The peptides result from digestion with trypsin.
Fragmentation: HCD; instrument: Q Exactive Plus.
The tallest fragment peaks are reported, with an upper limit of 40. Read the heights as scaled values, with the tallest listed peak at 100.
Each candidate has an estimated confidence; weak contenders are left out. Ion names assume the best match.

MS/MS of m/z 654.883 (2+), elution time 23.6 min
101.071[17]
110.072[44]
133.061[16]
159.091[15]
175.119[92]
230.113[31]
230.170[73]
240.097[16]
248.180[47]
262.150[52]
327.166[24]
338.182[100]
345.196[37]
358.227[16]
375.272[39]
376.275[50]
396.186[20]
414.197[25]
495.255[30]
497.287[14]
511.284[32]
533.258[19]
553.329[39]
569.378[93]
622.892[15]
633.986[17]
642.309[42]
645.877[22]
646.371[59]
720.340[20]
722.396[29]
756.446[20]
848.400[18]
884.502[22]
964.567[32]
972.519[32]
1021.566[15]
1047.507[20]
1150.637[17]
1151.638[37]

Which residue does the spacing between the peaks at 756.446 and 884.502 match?
Peak-to-peak difference 128.056; matches glutamine (Q), residue mass 128.059.

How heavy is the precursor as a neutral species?
That works out to 1307.751 Da: (m/z − 1.00728) × 2.

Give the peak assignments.
101.071 → Imm-Q
110.072 → Imm-H
175.119 → y(1)
230.170 → whole tag
345.196 → b(1)
511.284 → b(8)++
645.877 → precursor-H2O++
646.371 → precursor-NH3++
756.446 → b(6)
884.502 → b(7)
964.567 → y(9)
1021.566 → b(8)

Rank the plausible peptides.
1. [TMT6plex]-DAGLLGQHIR (prob. 0.99)

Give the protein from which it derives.
Autotransporter domain-containing protein (E8L03_19150, A0ABX6NLI6), residues 1197 to 1206; the same sequence is also encoded elsewhere (other genes: 4).

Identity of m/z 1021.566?
m/z 1021.566 corresponds to b(8), i.e. the first 8 residues (DAGLLGQH), charge 1+.

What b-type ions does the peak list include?
b1, b6, b7 and b8.